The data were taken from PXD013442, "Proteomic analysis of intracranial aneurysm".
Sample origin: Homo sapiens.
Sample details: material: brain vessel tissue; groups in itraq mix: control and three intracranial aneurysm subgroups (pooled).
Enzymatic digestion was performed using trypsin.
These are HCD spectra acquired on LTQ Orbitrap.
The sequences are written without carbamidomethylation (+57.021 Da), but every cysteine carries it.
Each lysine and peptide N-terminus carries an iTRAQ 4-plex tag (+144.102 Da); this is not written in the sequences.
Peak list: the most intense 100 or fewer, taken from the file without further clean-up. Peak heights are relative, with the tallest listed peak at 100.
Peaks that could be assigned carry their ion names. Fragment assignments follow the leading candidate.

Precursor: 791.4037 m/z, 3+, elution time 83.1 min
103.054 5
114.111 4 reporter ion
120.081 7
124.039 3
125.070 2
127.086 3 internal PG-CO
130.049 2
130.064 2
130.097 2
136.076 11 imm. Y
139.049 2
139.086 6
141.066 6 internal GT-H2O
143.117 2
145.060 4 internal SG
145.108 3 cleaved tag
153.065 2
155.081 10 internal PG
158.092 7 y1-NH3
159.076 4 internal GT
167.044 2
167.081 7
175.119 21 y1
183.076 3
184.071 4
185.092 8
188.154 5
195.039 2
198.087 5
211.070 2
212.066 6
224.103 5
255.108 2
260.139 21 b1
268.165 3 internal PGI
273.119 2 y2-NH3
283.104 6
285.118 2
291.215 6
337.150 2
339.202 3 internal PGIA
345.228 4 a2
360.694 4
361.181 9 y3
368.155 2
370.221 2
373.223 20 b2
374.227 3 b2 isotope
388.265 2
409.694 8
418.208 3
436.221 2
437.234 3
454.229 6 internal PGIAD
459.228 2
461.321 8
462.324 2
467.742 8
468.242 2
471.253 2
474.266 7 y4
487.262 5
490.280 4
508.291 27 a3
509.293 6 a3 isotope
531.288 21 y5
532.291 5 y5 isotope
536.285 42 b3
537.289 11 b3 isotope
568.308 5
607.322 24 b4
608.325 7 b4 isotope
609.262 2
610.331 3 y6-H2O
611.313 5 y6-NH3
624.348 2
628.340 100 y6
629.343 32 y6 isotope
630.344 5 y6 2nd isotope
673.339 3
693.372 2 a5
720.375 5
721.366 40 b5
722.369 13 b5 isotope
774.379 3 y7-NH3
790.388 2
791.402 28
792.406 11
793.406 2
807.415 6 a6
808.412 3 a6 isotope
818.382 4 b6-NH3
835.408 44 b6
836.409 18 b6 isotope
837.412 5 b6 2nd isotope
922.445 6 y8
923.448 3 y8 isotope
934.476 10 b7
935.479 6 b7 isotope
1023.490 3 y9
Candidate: DLYANNVLSGGTTMYPGIADR (confidence 0.90)
Mods: only the fixed ones
Backbone bonds with an ion: 14 of 20
Order not shown by the fragments: L8-T12, M14-Y15, A19-D20